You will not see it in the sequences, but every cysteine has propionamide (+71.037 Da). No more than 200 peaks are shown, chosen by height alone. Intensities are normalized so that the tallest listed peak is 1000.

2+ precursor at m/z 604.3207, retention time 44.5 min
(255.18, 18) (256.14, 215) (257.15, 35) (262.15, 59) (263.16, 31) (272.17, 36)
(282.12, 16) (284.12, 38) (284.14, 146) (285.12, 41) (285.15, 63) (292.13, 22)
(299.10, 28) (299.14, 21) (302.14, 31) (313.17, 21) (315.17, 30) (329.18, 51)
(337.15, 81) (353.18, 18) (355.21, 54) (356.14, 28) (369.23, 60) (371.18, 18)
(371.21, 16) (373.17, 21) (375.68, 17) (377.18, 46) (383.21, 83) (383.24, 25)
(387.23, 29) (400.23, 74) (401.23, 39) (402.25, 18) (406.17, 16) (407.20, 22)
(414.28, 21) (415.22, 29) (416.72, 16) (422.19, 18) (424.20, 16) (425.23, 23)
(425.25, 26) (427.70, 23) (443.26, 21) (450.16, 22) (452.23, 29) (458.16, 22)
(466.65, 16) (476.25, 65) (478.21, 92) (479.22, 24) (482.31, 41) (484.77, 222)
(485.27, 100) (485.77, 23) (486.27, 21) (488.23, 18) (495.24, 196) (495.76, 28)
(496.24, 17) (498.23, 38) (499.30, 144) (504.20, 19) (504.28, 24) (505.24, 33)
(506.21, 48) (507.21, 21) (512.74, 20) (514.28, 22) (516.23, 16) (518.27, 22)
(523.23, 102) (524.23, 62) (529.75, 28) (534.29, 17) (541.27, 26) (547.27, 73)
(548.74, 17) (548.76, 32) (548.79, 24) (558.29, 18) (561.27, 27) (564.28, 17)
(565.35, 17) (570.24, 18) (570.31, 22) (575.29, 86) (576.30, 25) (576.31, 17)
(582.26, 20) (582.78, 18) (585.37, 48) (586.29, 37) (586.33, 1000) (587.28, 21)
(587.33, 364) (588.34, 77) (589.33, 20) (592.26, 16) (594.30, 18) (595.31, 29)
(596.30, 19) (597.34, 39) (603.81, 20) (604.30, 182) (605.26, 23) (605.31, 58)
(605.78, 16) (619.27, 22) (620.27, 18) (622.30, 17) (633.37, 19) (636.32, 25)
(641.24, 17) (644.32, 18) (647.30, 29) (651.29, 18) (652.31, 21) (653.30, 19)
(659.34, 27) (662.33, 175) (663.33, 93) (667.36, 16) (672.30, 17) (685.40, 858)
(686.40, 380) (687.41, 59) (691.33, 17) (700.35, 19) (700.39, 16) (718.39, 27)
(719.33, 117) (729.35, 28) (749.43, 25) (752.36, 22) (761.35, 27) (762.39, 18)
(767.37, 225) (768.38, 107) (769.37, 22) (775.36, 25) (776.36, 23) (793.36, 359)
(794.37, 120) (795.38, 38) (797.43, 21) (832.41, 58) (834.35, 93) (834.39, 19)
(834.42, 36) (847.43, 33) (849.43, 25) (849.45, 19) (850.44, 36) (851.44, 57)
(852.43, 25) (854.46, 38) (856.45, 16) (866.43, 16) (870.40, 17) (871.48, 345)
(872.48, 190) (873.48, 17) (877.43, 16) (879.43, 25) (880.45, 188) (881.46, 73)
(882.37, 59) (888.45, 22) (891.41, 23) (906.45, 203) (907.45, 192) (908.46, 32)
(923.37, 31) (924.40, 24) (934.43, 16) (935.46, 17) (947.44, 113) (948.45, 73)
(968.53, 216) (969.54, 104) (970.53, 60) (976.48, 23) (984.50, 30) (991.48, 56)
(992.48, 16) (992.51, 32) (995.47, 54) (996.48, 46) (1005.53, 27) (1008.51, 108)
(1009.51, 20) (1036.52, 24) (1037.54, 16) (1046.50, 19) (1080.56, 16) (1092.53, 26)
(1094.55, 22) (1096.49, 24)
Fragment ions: 272.17 y2 | 400.23 y3 | 499.30 y4 | 586.33 y5 | 685.40 y6 | 871.48 y7 | 968.53 y8 | 484.77 y8++ | 337.15 b3 | 523.23 b4 | 622.30 b5 | 383.21 y3-NH3 | 854.46 y7-NH3 | 476.25 y8-NH3++ | 506.21 b4-NH3 | 691.33 b6-H2O | 495.24 a4 | 594.30 a5 | 595.31 p-H2O++ | 256.14 internal PW-CO | 284.14 internal PW | 315.17 internal SVQ | 285.15 internal PW 13C | 401.23 y3 13C | 485.27 y8++ 13C | 485.77 y8++ 13C2 | 486.27 y8++ 13C3 | 496.24 a4 13C | 507.21 b4-NH3 13C | 524.23 b4 13C | 587.33 y5 13C | 588.34 y5 13C2 | 686.40 y6 13C | 687.41 y6 13C2 | 872.48 y7 13C | 873.48 y7 13C2 | 969.54 y8 13C | 970.53 y8 13C2
Best match: [Glu->pyro-Glu]-EQPWVSVQPR
P(correct): 0.75
Precursor neutral mass: 1206.627 Da

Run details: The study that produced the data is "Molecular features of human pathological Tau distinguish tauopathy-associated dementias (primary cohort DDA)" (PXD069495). The sample material stems from Homo sapiens. Sample details: material: cerebral cortex; clinical group: Alzheimer disease; extract: sarkosyl-insoluble fraction. Proteolysis: trypsin. MS instrument: timsTOF Pro.